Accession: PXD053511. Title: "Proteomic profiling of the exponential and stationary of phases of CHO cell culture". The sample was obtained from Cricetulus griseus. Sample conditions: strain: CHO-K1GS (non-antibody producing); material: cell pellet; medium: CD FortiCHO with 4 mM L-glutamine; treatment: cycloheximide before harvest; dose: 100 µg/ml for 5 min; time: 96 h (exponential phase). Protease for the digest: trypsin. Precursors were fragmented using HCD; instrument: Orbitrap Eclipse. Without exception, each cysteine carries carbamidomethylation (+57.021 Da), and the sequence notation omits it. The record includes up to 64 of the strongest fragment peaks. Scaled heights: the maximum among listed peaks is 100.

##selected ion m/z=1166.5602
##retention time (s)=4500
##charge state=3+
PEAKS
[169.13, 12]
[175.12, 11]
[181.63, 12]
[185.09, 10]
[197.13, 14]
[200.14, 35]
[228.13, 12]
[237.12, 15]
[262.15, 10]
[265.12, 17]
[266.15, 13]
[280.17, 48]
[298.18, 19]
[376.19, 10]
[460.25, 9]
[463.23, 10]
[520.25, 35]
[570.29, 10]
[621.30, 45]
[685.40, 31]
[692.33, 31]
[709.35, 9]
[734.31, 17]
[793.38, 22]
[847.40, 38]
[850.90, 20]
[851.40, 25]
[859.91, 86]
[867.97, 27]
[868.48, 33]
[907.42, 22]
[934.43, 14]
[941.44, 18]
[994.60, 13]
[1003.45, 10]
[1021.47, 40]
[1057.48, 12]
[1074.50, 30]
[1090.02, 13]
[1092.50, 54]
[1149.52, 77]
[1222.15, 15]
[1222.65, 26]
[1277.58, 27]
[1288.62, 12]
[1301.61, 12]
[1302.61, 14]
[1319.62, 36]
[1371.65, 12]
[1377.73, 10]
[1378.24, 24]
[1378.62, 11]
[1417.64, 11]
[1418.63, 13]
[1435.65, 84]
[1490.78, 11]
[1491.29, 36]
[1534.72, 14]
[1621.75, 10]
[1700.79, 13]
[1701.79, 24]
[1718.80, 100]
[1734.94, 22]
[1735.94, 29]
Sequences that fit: {"NIPGFSSSGNISSAPVTYPSVGTQGANNTATGSNSR": "secure, 99%"}
PTMs: none; Theoretical neutral mass: 3496.6455 Da; Share of listed intensity explained: 74%; Backbone bonds with an ion: 21 of 35; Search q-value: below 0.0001; Order not shown by the fragments: N1-I2, P3-G9, N10-A14, P15-T17, G22-T23
Fragment matches:
  1718.80 y18
  859.91 y18^2+
  1435.65 y15
  1149.52 y12
  1092.50 y11
  280.17 int PVT-H2O
  621.30 y6
  1021.47 y10
  847.40 b9
  1319.62 b14
  520.25 y5
  200.14 a2
  692.33 y7
  1074.50 y11-H2O
  1277.58 y13
  851.40 y18-NH3^2+
  1701.79 y18-NH3
  793.38 y8
  907.42 y9
  850.90 y18-H2O^2+
  298.18 int PVT
  941.44 y19^2+
  265.12 int TY
  237.12 int TY-CO
  197.13 int PV
  1534.72 y16
  1302.61 b14-H2O isotope
  1418.63 y15-NH3
  1090.02 y22^2+
  1700.79 y18-H2O
  169.13 int PV-CO
  1301.61 b14-H2O
  228.13 b2
  1417.64 y15-H2O
  175.12 y1
  1003.45 y10-H2O
  1621.75 y17
  262.15 y2
  463.23 y4
  185.09 int PS
  570.29 int PSVGTQ
  376.19 y3
Probable second peptide in the scan: SSIQTPEPLTPTGPDLQPPTSTEQPVIPKPTSR/3 at m/z 1166.28, with y4 460.25, y6 685.40, y9 994.60, y16 1734.94